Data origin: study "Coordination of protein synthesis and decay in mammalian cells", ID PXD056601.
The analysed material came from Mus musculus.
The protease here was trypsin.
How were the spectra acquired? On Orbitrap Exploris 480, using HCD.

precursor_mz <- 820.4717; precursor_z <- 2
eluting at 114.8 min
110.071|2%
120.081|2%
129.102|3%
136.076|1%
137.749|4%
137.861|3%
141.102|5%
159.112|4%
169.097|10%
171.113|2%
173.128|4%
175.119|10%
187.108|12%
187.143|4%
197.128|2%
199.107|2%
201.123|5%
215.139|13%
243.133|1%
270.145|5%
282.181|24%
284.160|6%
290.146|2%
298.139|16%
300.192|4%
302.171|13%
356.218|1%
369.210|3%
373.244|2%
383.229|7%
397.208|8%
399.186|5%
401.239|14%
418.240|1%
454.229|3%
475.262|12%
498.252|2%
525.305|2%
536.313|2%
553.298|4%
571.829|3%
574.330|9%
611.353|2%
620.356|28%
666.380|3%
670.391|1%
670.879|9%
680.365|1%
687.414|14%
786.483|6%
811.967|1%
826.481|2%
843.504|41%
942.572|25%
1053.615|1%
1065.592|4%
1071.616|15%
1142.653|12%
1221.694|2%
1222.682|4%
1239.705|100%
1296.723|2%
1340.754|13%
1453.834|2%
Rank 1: VSITPAEVGVLVGKDR (99%)
PTMs: none
Chemical formula: C72H126N20O23
Matched intensity: 91%
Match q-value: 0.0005
Protein's organism: Mus musculus
Precursor neutral mass: 1638.929 Da
Termini: one end was not made by the enzyme
Order taken from the database: V1-S2
Peak labels:
a2: 159.112
b2-H2O: 169.097
internal TP-CO: 171.113
internal SI-CO: 173.128
y1: 175.119
b2: 187.108
internal IT-CO: 187.143
internal IT-H2O: 197.128
internal TP: 199.107
internal SI: 201.123
internal IT: 215.139
internal TPA: 270.145
b3-H2O: 282.181
internal SIT-H2O: 284.160
y2: 290.146
internal PAE: 298.139
b3: 300.192
internal SIT: 302.171
a4: 373.244
b4-H2O: 383.229
internal PAEV: 397.208
internal TPAE: 399.186
b4: 401.239
y3: 418.240
internal PAEVG: 454.229
y4: 475.262
y10 2+: 536.313
internal PAEVGV: 553.298
y11 2+: 571.829
y5: 574.330
y12-H2O 2+: 611.353
y12 2+: 620.356
y6-NH3: 670.391
y13 2+: 670.879
b7-H2O: 680.365
y6: 687.414
y7: 786.483
y8-NH3: 826.481
y8: 843.504
y9: 942.572
y10: 1071.616
y11: 1142.653
y12-H2O: 1221.694
y12: 1239.705
y13: 1340.754
y14: 1453.834